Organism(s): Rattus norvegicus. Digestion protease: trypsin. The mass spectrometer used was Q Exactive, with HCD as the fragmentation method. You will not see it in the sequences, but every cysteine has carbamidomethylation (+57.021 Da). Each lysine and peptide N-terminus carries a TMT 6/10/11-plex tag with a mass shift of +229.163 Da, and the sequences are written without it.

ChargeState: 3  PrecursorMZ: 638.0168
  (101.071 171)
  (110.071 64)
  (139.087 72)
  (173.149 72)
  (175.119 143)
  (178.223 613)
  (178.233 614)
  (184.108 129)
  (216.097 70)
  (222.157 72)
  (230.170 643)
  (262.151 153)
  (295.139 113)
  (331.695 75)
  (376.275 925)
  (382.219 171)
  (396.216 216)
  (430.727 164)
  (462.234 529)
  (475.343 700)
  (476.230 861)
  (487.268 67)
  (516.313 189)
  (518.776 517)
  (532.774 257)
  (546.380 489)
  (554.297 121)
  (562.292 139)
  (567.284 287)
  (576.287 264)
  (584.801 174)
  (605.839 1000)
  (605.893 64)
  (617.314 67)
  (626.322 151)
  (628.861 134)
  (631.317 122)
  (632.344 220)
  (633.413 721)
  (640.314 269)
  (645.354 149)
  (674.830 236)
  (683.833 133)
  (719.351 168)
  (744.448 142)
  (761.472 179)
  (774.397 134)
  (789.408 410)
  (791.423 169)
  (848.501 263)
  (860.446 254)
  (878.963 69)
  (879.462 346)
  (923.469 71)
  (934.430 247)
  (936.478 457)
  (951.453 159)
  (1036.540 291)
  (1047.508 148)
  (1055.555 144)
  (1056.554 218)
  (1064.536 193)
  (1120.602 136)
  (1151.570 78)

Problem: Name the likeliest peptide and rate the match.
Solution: RFEECISQSAVK - 0.99

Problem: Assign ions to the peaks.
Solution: 376.275 (y1) | 476.230 (b5²⁺) | 633.413 (y4) | 475.343 (y2) | 230.170 (tag ion) | 546.380 (y3) | 1036.540 (a6) | 567.284 (b7-H2O²⁺) | 640.314 (b8²⁺) | 576.287 (b7²⁺) | 848.501 (y6) | 532.774 (b6²⁺) | 934.430 (b5-NH3) | 674.830 (b9-H2O²⁺) | 632.344 (p-NH3³⁺) | 396.216 (b4²⁺) | 1064.536 (b6) | 516.313 (b2-NH3) | 761.472 (y5) | 101.071 (immonium Q) | 791.423 (b4) | 719.351 (b10²⁺) | 951.453 (b5) | 645.354 (b3-NH3) | 1047.508 (b6-NH3) | 744.448 (y5-NH3) | 774.397 (b4-NH3) | 683.833 (b9²⁺) | 631.317 (b8-H2O²⁺) | 1151.570 (b7) | 331.695 (b3²⁺) | 216.097 (internal SQ) | 617.314 (y9-NH3²⁺)

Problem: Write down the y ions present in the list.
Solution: y1, y2, y3, y4, y5 and y6.

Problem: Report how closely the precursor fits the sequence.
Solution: Compared with the calculated m/z (638.0169), the error amounts to -0.2 ppm.